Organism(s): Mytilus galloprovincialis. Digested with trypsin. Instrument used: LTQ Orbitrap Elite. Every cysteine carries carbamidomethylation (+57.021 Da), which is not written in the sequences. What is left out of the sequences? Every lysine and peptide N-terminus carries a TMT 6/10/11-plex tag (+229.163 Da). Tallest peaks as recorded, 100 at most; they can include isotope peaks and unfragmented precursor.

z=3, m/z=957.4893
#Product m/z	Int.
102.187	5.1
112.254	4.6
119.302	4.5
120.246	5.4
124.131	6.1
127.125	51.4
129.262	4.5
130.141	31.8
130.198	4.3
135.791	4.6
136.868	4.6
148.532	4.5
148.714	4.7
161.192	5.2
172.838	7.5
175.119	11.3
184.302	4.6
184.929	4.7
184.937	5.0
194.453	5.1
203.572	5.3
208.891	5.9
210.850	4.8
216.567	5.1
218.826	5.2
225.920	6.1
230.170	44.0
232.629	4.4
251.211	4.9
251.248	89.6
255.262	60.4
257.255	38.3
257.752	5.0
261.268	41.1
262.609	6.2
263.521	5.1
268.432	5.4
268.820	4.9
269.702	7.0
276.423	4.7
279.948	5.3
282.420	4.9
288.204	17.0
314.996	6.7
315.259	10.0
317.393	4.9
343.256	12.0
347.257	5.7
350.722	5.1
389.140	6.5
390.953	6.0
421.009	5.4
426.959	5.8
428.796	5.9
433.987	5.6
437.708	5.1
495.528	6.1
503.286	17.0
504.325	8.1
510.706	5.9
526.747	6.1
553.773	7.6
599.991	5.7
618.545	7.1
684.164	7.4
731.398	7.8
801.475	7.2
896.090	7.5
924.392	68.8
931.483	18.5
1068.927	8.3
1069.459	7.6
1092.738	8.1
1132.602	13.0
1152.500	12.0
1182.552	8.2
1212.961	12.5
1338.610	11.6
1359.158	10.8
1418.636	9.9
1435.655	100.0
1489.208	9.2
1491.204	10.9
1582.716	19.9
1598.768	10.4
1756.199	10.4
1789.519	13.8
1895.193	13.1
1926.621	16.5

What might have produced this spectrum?
LCVEAEKFPSVLDSMECEIR (prob. 99%)

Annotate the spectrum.
127.125 tag reporter | 130.141 tag reporter | 175.119 y1 | 230.170 cleaved tag | 288.204 y2 | 315.259 a1 | 343.256 b1 | 503.286 b2 | 731.398 b4 | 924.392 y7 | 931.483 b6 | 1152.500 y9 | 1338.610 y11 | 1418.636 y12-NH3 | 1435.655 y12 | 1582.716 y13

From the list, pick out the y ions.
y1, y2, y7, y9, y11, y12 and y13.

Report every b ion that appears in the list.
b1, b2, b4 and b6.

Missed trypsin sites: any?
Cleavage did not occur after K7; the total is 1.

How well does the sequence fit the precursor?
Computed m/z 957.4883, giving +1.1 ppm error.